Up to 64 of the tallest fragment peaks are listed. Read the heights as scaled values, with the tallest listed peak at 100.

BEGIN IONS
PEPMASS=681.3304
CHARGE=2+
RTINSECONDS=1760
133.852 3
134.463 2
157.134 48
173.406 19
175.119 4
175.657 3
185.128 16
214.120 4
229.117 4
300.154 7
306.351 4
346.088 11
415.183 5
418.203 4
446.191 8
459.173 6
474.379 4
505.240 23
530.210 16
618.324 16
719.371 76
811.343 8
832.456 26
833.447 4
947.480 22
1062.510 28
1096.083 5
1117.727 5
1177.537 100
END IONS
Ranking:
* AIDDDITLSNER: confident, 99%
Elemental formula: C55H92N16O24
Theoretical neutral mass: 1360.6470 Da
Mass error: -0.6 ppm
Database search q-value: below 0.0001
From protein: Chromosome partition protein Smc (smc3, A0A0D8FR47)
Order not shown by the fragments: A1-I2, N10-E11
What each peak is: {"175.119": "y1", "418.203": "y3", "505.240": "y4", "618.324": "y5", "719.371": "y6", "832.456": "y7", "947.480": "y8", "1062.510": "y9", "1177.537": "y10", "185.128": "b2", "300.154": "b3", "415.183": "b4", "530.210": "b5", "157.134": "a2", "229.117": "ID internal", "346.088": "DDD internal", "459.173": "IDDD internal"}

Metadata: The analysed material came from Ferrimicrobium acidiphilum DSM 19497. Proteins were digested with trypsin. How were the spectra acquired? On Orbitrap Fusion, using HCD.